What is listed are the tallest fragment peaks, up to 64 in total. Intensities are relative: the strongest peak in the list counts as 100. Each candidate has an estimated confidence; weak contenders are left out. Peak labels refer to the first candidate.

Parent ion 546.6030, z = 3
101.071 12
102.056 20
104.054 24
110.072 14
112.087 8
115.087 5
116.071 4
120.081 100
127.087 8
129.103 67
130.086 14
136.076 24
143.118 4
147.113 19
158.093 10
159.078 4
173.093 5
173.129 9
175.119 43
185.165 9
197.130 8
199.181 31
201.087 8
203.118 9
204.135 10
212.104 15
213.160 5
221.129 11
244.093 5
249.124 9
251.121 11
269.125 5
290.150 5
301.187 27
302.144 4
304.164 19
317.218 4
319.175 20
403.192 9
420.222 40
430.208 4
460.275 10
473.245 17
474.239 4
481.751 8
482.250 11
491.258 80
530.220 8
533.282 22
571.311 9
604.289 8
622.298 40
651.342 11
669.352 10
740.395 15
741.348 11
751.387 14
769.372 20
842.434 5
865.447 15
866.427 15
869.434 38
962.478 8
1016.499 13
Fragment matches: 120.081: imm. F, 491.258: y5, 175.119: y1, 420.222: y4, 622.298: y6, 869.434: b9, 104.054: imm. M, 319.175: y3, 769.372: y7, 102.056: imm. E, 473.245: y5-H2O, 740.395: b8, 1016.499: b10, 651.342: b7-H2O, 158.093: y1-NH3, 669.352: b7, 403.192: y4-NH3, 112.087: imm. R-NH3, 201.087: internal AE, 604.289: y6-H2O, 173.093: internal AT, 474.239: y5-NH3, 159.078: internal SA, 302.144: y3-NH3
Proposed peptide: KPPATSSAEFMATGSR
Confidence: very high, 99%
Formula: C69H112N20O24S; Theoretical neutral mass: 1636.7879 Da; Share of listed intensity explained: 52%; Bonds covered: 8 of 15; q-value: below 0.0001; From protein: Nuclear distribution protein nudF-2 (nmp-1, Q7RY30); Residues: 313-328; Neutral mass: 1636.787 Da; Order not shown by the fragments: K1-S7, G14-S15

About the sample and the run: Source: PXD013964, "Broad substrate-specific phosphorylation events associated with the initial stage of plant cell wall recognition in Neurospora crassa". Origin (species): Neurospora crassa. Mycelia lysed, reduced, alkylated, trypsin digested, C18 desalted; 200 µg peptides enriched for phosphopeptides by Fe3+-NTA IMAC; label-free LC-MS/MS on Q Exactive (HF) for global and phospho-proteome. Sample details: strain: FGSC 2489; genotype: wild type; medium: Vogel's salts, pre-grown on 2% sucrose; treatment: D-xylose; dose: 2 mM; time: 2 minute. enzyme=trypsin.